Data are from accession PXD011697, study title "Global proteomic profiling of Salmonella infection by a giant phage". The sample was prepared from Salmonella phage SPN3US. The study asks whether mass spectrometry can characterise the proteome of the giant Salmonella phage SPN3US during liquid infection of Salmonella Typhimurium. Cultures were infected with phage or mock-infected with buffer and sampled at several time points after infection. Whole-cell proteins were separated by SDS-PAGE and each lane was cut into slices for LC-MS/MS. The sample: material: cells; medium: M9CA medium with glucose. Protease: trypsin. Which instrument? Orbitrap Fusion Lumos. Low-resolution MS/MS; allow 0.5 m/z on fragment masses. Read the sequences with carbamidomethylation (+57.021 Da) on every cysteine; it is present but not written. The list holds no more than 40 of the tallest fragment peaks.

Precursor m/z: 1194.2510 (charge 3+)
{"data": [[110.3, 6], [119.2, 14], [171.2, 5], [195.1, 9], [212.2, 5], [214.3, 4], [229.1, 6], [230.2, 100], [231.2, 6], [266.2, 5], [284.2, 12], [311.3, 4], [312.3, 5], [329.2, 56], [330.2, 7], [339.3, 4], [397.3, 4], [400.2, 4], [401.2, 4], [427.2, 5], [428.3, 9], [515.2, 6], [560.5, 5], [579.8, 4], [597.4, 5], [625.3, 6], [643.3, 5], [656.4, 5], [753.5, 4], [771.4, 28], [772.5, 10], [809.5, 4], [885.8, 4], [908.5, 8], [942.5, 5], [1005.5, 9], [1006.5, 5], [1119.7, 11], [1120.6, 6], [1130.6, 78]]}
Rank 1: TQVVNNTNAISQANQNLANHAAADNPHPNYLHK selected as M+1
Match confidence: 50%
Not ruled out: TQVVNNTNAISQANQNLAN[Deamidated]HAAADNPHPNYLHK (10%); TQVVNNTNAISQAN[Deamidated]QNLANHAAADNPHPNYLHK (5%); TQVVNNTNAISQANQN[Deamidated]LANHAAADNPHPNYLHK (5%)
Identified fragments for the first candidate:
- imm H, 110.3
- b2-H2O, 212.2
- b2, 230.2
- y2-H2O, 266.2
- y2, 284.2
- b3-H2O, 311.3
- b3-NH3, 312.3
- b3, 329.2
- y3, 397.3
- b4, 428.3
- y6-H2O, 753.5
- y6, 771.4
- y6 iso1, 772.5
- y16++, 885.8
- y7, 908.5
- b9, 942.5
- y8, 1005.5
- y8 iso1, 1006.5
- y9, 1119.7
- y9 iso1, 1120.6